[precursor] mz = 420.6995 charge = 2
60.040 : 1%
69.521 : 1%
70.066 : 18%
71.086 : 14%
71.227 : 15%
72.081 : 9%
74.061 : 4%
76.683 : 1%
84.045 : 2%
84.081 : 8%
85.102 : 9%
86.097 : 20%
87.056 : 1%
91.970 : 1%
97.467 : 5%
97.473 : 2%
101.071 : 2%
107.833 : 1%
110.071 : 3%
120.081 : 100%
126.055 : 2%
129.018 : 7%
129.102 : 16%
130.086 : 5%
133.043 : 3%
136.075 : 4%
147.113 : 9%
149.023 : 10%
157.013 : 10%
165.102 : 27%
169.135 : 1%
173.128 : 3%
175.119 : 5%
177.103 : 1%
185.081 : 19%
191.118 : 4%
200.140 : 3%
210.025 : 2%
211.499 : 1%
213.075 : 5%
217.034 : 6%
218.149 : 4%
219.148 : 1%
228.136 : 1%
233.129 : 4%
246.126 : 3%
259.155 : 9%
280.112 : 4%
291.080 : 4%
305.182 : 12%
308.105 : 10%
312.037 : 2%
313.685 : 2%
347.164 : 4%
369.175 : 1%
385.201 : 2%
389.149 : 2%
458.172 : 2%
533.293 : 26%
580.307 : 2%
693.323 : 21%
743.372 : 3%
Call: FC(cam)LDSAK - 99%
Mods: carbamidomethylation on C2
Chemical formula: C36H57N9O12S
Monoisotopic mass: 839.3847 Da
Error: -0.3 ppm
Explained intensity: 51%
Source protein: Protein FAM193B (FAM193B, Q96PV7)
Protein positions: 872-878
Annotation:
- imm. K-NH3, 84.08
- imm. L/I, 86.10
- imm. F, 120.08
- y1-H2O, 129.10
- y1-NH3, 130.09
- imm. C(cam), 133.04
- y1, 147.11
- y2-H2O, 200.14
- y2, 218.15
- a2, 280.11
- y3, 305.18
- b2, 308.11
- y6^2+, 347.16
- internal C(cam)LD, 389.15
- y5, 533.29
- y6, 693.32

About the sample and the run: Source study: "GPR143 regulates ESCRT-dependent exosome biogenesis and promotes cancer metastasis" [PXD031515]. This one is from Homo sapiens. The experiment used Q Exactive as its mass spectrometer.